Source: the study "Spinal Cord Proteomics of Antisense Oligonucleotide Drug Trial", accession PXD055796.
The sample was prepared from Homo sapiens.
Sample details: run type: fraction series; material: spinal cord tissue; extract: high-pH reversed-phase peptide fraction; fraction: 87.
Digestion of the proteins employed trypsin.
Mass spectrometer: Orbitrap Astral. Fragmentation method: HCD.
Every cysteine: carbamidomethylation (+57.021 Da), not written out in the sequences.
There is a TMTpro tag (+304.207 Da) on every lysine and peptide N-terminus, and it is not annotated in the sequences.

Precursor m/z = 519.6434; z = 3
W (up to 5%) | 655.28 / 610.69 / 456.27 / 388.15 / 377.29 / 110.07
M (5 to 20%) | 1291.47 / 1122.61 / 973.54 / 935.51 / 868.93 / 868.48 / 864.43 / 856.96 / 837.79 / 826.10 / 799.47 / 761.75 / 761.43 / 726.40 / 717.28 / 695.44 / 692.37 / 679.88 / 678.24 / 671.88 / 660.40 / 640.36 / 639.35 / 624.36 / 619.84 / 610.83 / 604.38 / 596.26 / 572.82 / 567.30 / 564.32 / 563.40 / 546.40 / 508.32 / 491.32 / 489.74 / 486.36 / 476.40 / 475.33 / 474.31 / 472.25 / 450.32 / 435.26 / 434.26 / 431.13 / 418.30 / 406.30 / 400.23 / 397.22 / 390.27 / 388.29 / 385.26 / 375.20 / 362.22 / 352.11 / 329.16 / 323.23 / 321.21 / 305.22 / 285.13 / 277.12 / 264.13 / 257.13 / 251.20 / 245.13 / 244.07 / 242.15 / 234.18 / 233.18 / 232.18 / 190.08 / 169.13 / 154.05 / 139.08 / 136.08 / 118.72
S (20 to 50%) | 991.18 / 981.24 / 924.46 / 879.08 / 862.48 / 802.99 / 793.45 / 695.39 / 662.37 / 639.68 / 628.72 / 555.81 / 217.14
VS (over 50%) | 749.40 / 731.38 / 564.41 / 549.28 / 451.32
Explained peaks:
m/z 451.32: y1+ +K
m/z 564.41: y2+ +I
m/z 695.44: y3+ +M
m/z 434.26: b1+ +E
m/z 549.28: b2+ +D
m/z 662.37: b3+ +I
m/z 749.40: b4+ +S
m/z 862.48: b5+ +I
m/z 546.40: y2-H2O+
m/z 731.38: b4-H2O+
Likeliest peptide: EDISIMIK
ID confidence: 99%
Modifications: only the fixed ones | Formula: C57[13C]14H123N11[15N]4O20S | Mass error: -3.7 ppm | Backbone bonds with an ion: 7 of 7 | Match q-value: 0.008 | Stretches of unproven order: none